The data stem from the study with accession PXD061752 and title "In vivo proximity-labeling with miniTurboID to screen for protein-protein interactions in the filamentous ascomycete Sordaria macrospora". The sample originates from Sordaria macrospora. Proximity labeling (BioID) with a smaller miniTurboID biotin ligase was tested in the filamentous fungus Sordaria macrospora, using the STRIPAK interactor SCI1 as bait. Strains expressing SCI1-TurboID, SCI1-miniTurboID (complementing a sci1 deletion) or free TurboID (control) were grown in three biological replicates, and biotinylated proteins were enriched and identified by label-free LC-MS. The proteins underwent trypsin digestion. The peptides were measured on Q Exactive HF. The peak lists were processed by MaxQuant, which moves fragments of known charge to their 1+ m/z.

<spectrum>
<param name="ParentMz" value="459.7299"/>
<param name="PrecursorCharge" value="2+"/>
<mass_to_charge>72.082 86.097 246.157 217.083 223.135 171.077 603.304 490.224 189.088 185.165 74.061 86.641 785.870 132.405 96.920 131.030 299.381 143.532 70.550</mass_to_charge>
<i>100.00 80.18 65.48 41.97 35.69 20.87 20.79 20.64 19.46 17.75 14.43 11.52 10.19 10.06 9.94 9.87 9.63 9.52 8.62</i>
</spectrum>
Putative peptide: TDVIEDAR
Confidence: confident, 99%
Mods: none
Monoisotopic mass: 917.4454 Da
Mass error: -0.2 ppm
Bonds covered: 4 of 7
Measured neutral mass: 917.445 Da
Peaks accounted for: 72.082 imm. V; 74.061 a1; 86.097 imm. L/I; 189.088 a2; 217.083 b2; 246.157 y2; 490.224 y4; 603.304 y5